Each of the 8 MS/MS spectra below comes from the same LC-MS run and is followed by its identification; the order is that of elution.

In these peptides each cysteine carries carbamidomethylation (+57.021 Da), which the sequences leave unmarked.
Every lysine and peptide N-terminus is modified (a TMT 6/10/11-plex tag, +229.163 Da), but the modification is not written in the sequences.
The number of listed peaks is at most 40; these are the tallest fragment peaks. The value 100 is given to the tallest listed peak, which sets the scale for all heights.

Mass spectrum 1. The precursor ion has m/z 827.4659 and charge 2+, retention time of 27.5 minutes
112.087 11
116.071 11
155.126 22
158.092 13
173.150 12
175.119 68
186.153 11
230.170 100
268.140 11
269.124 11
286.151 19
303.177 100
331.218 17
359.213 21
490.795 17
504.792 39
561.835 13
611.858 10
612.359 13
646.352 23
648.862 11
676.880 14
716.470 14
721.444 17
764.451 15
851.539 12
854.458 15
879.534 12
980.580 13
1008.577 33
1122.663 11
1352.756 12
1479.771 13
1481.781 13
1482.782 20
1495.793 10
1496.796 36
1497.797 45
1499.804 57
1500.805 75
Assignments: 175.119: y(1) +R, 303.177: y(2) +Q, 646.352: y(5) +ITE, 359.213: b(1) +E, 716.470: b(2) +K, 879.534: b(3) +Y, 1008.577: b(4) +E, 504.792: b(4)++, 611.858: b(6)++ +IT, 158.092: y(1)-NH3, 286.151: y(2)-NH3, 331.218: a(1), 851.539: a(3), 980.580: a(4), 112.087: immonium R-NH3, 230.170: whole tag, 612.359: b(6)++ 13C
Sequence: EKYEITEQR - 99%
Elemental formula: C67[13C]8H122N16[15N]2O23

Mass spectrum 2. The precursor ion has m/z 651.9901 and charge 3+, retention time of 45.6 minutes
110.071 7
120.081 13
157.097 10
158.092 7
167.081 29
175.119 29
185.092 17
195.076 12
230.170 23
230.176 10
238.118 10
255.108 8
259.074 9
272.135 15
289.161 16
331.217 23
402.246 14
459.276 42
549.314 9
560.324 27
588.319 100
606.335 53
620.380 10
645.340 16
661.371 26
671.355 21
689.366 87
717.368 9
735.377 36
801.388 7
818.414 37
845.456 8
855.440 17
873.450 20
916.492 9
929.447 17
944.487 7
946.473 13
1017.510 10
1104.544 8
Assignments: 175.119: y(1) +R, 289.161: y(2) +N, 402.246: y(3) +L, 549.314: y(4) +F, 606.335: y(5) +G, 735.377: y(6) +E, 331.217: b(1) +T, 459.276: b(2) +Q, 588.319: b(3) +E, 689.366: b(4) +T, 873.450: b(6) +PS, 944.487: b(7) +A, 158.092: y(1)-NH3, 272.135: y(2)-NH3, 717.368: y(6)-H2O, 818.414: y(7)-CH4SO, 946.473: y(8)-CH4SO, 1017.510: y(9)-CH4SO, 1104.544: y(10)-CH4SO, 671.355: b(4)-H2O, 855.440: b(6)-H2O, 560.324: a(3), 661.371: a(4), 845.456: a(6), 916.492: a(7), 157.097: internal PS-CO, 167.081: internal PS-H2O, 185.092: internal PS, 120.081: immonium F, 230.170: whole tag
Sequence: TQETPSAQM(ox)EGFLNR - 99%
Elemental formula: C79[13C]4H133N22[15N]O29S

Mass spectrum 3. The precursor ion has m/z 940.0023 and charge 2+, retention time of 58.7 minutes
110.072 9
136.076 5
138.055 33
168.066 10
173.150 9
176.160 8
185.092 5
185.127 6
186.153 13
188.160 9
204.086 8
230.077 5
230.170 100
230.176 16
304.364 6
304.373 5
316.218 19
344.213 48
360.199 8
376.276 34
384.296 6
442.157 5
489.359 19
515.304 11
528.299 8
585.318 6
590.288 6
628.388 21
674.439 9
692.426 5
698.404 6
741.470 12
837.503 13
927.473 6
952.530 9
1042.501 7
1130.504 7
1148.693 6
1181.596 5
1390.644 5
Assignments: 376.276: y(1) +K, 489.359: y(2) +L, 674.439: y(4) +GQ, 837.503: y(5) +Y, 952.530: y(6) +D, 1181.596: y(8) +ND, 344.213: b(1) +N, 528.299: b(3) +PS, 585.318: b(4) +G, 698.404: b(5) +I, 927.473: b(7) +ND, 1042.501: b(8) +D, 1390.644: b(11) +YGQ, 316.218: a(1), 136.076: immonium Y, 230.170: whole tag
Sequence: NPSGINDDYGQLK - 99%
Elemental formula: C76[13C]8H133N19[15N]2O27

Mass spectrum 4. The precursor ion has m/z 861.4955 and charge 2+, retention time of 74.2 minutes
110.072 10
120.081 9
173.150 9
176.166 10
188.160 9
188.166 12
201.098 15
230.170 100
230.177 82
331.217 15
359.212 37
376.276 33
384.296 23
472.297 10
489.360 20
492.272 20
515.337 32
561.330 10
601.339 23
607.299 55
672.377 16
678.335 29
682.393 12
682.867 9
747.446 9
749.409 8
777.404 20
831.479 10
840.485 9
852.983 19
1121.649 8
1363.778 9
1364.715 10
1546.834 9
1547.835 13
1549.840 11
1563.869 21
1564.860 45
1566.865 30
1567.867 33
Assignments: 376.276: y(1) +K, 489.360: y(2) +L, 747.446: y(4) +EE, 1121.649: y(7) +AFR, 561.330: y(7)++, 1363.778: y(9) +LE, 682.393: y(9)++, 359.212: b(1) +E, 472.297: b(2) +L, 601.339: b(3) +E, 672.377: b(4) +A, 331.217: a(1), 852.983: p-NH3++, 120.081: immonium F, 230.170: whole tag
Sequence: ELEAFREELK - 99%
Elemental formula: C72[13C]8H130N16[15N]2O23

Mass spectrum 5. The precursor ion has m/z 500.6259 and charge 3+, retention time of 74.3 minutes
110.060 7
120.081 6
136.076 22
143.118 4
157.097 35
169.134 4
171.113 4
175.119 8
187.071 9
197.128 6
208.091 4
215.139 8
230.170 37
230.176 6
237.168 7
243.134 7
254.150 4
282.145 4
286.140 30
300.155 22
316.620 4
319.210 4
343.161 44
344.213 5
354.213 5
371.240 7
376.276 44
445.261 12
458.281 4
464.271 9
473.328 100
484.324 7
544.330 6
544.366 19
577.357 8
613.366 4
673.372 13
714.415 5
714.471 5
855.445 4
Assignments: 175.119: y(1) +R, 371.240: y(3) +PV, 484.324: y(4) +L, 613.366: y(5) +E, 714.415: y(6) +T, 344.213: b(1) +N, 445.261: b(2) +T, 544.330: b(3) +V, 673.372: b(4) +E, 354.213: y(3)-NH3, 230.170: whole tag
Sequence: NTVEITELPVR - 90%
Elemental formula: C63[13C]4H115N16[15N]O21

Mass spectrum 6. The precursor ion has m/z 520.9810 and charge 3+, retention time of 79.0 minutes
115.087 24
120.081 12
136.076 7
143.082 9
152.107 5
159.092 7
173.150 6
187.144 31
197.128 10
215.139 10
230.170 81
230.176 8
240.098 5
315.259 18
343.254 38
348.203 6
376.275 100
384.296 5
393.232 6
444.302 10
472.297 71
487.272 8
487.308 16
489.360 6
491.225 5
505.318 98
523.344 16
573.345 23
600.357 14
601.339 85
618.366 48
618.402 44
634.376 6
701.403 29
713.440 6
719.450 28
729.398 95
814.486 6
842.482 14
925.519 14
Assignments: 376.275: y(1) +K, 505.318: y(2) +E, 618.402: y(3) +L, 719.450: y(4) +T, 343.254: b(1) +I, 472.297: b(2) +E, 601.339: b(3) +E, 729.398: b(4) +Q, 842.482: b(5) +L, 487.308: y(2)-H2O, 925.519: b(6)-H2O, 315.259: a(1), 444.302: a(2), 573.345: a(3), 701.403: a(4), 814.486: a(5), 187.144: internal LT-CO, 197.128: internal LT-H2O, 215.139: internal LT, 230.170: whole tag
Sequence: IEEQLTLEK - 99%
Elemental formula: C64[13C]8H123N13[15N]2O22

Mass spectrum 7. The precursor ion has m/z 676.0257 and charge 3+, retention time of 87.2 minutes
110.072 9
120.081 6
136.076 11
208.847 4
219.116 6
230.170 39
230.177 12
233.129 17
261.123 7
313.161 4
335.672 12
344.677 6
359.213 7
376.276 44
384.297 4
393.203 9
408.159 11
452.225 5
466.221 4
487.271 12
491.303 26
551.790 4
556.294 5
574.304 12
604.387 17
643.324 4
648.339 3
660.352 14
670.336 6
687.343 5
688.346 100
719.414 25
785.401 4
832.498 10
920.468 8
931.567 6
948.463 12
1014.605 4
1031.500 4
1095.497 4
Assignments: 376.276: y(1) +K, 491.303: y(2) +D, 604.387: y(3) +I, 719.414: y(4) +D, 832.498: y(5) +L, 931.567: y(6) +V, 359.213: b(1) +E, 487.271: b(2) +Q, 574.304: b(3) +S, 688.346: b(4) +N, 785.401: b(5) +P, 948.463: b(6) +Y, 1095.497: b(7) +M(ox), 1014.605: y(7)-CH4SO, 556.294: b(3)-H2O, 1031.500: b(7)-CH4SO, 660.352: a(4), 920.468: a(6), 233.129: internal PY-CO, 261.123: internal PY, 408.159: internal PYM(ox), 136.076: immonium Y, 230.170: whole tag
Sequence: EQSNPYM(ox)VLDIDK - 99%
Elemental formula: C83[13C]8H146N18[15N]2O29S

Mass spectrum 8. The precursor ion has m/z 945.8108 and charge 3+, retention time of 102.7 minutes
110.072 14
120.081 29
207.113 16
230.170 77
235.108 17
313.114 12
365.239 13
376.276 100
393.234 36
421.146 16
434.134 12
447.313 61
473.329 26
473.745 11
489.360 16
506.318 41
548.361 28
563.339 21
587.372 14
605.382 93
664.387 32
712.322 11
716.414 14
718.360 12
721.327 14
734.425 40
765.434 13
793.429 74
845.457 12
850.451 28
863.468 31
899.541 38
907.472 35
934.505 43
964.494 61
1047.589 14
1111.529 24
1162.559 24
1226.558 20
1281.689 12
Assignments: 376.276: y(1) +K, 447.313: y(2) +A, 548.361: y(3) +T, 605.382: y(4) +G, 734.425: y(5) +E, 863.468: y(6) +E, 934.505: y(7) +A, 1047.589: y(8) +L, 1281.689: y(10) +SF, 393.234: b(1) +Y, 506.318: b(2) +I, 563.339: b(3) +G, 664.387: b(4) +T, 793.429: b(5) +E, 850.451: b(6) +G, 907.472: b(7) +G, 964.494: b(8) +G, 1111.529: b(9) +M(ox), 1226.558: b(10) +D, 587.372: y(4)-H2O, 716.414: y(5)-H2O, 845.457: y(6)-H2O, 1162.559: b(10)-CH4SO, 365.239: a(1), 765.434: a(5), 207.113: internal SF-CO, 235.108: internal SF, 120.081: immonium F, 230.170: whole tag
Sequence: YIGTEGGGM(ox)DQSISFLAEEGTAK - 99%
Elemental formula: C117[13C]8H197N27[15N]2O43S

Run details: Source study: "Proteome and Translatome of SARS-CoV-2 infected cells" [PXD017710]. Sample from Homo sapiens. The sample: run type: fraction series; material: cells; fraction: 3. Digestion: trypsin. MS instrument: Q Exactive HF | fragmentation: HCD.